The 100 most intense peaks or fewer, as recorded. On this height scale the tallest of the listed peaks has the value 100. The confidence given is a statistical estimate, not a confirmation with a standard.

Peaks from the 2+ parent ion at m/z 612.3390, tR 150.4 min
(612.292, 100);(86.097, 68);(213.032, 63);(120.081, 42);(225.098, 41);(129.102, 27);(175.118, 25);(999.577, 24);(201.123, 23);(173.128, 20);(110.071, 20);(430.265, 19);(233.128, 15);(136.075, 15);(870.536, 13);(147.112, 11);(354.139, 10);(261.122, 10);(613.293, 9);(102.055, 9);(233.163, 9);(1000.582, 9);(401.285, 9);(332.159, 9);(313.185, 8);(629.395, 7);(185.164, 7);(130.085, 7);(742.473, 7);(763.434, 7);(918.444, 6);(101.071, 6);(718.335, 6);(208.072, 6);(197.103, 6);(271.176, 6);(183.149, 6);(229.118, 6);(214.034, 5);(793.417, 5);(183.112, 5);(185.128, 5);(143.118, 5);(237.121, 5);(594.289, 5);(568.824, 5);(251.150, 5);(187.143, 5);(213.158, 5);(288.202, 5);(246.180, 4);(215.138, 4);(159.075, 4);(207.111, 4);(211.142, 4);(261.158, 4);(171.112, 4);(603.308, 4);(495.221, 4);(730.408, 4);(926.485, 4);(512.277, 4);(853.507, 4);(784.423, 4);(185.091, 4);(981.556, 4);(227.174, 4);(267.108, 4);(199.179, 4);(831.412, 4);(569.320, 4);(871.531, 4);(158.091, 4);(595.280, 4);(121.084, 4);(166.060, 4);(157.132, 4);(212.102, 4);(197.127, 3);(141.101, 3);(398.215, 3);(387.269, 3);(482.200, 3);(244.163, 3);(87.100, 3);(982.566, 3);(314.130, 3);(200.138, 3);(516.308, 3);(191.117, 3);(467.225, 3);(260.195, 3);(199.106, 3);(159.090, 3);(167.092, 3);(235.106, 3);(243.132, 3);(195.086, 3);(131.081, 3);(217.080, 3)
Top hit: SHEQILDILR
Confidence in the match: very strong
Mods: none
Formula: C53H90N16O17
Calculated mass: 1222.6670 Da
Mass error: -2.9 ppm
Matched intensity: 32%
Backbone bonds with an ion: 9 of 9
Observed mass: 1222.663 Da
Order taken from the database: none
Assignments: imm(L/I) 86.097; imm(L/I)+i 87.100; imm(Q) 101.071; imm(E) 102.055; imm(H) 110.071; y1-NH3 158.091; y1 175.118; a2 197.103; b2 225.098; y2-NH3 271.176; y2 288.202; b3 354.139; y3 401.285; b4 482.200; y4 516.308; y9(2+) 568.824; y9(2+)+i 569.320; b5 595.280; y5 629.395; y6 742.473; y7-NH3 853.507; y7 870.536; y8 999.577; y8+i 1000.582

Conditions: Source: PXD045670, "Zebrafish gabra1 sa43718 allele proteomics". The sample under study is from Danio rerio. Sample details: material: whole brain homogenate. Proteins were subjected to digestion with trypsin. MS instrument: Q Exactive.